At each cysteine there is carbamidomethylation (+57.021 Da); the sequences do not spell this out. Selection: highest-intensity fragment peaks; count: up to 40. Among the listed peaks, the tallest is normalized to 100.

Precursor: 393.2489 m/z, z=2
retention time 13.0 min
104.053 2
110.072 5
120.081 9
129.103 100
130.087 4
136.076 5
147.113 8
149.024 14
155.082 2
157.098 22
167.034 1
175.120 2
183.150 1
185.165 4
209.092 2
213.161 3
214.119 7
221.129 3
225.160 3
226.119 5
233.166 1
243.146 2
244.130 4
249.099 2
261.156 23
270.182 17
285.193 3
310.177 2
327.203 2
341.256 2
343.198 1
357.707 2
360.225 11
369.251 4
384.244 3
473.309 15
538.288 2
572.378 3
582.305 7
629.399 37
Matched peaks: 147.11 [y1], 261.16 [y2], 360.23 [y3], 473.31 [y4], 572.38 [y5], 629.40 [y6], 157.10 [b2], 214.12 [b3], 130.09 [y1-17], 243.15 [y2-18], 244.13 [y2-17], 343.20 [y3-17], 129.10 [a2], 384.24 [precursor-18(2+)], 185.17 [int VL-28], 213.16 [int VL], 270.18 [int GVL], 327.20 [int LVN], 369.25 [int VGVL]
Assignment: GVGVLVNK
Match confidence: confident, 99%
Other contenders: -
Modifications: none
Molecular formula: C35H64N10O10
Precursor mass error: +3.3 ppm
Intensity explained: 78%
Source protein: 60S ribosomal protein L21 (PF3D7_1426000, Q8ILK3)
Protein's organism: Plasmodium falciparum

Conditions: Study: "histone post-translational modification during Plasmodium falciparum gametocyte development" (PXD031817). Origin (species): Plasmodium falciparum 3D7. Experimental condition: strain: 3D7; material: gametocytes; extract: acid-extracted histones, in-gel digest. The proteins had been digested by trypsin. Instrument used: Q Exactive Plus.